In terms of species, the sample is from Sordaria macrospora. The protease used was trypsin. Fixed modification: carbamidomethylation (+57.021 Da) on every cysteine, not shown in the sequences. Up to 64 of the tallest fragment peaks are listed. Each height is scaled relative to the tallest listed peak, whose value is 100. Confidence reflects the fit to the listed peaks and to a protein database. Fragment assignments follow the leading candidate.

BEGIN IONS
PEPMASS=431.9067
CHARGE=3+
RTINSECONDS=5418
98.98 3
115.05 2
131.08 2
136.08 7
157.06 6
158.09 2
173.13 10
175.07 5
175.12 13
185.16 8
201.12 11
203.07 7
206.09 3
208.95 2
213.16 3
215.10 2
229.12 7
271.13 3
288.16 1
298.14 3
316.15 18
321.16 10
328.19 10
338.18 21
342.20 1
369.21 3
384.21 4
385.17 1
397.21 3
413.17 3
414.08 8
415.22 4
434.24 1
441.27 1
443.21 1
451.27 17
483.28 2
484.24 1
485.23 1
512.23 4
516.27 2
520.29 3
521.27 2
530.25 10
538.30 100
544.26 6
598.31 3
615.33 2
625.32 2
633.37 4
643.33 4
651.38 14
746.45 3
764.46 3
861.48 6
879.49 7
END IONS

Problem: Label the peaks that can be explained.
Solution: 538.30 (y4); 338.18 (y2); 316.15 (b3); 451.27 (y3); 651.38 (y5); 175.12 (y1); 201.12 (int(LS)); 321.16 (y2-NH3); 530.25 (b5); 173.13 (int(LS-CO)); 328.19 (int(DLV)); 185.16 (int(LV-CO)); 879.49 (y7); 229.12 (int(DL)); 203.07 (b2); 136.08 (immonium Y); 861.48 (y7-H2O); 175.07 (a2); 415.22 (b4); 643.33 (b6); 633.37 (y5-H2O); 512.23 (b5-H2O); 298.14 (b3-H2O); 746.45 (y6-H2O); 213.16 (int(LV)); 520.29 (y4-H2O); 764.46 (y6); 397.21 (b4-H2O); 521.27 (y4-NH3); 158.09 (y1-NH3); 615.33 (a6); 215.10 (int(VD)); 625.32 (b6-H2O); 342.20 (int(DLL)); 443.21 (int(DLVD)); 288.16 (a3); 434.24 (y3-NH3); 441.27 (int(LVDL))

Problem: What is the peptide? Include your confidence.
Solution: {"SDLVDLLSLYR": "confident, 99%"}

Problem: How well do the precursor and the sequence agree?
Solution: The calculated value is m/z 431.9065, and the resulting error is +0.5 ppm.

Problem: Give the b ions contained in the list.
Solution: b2, b3, b4, b5 and b6.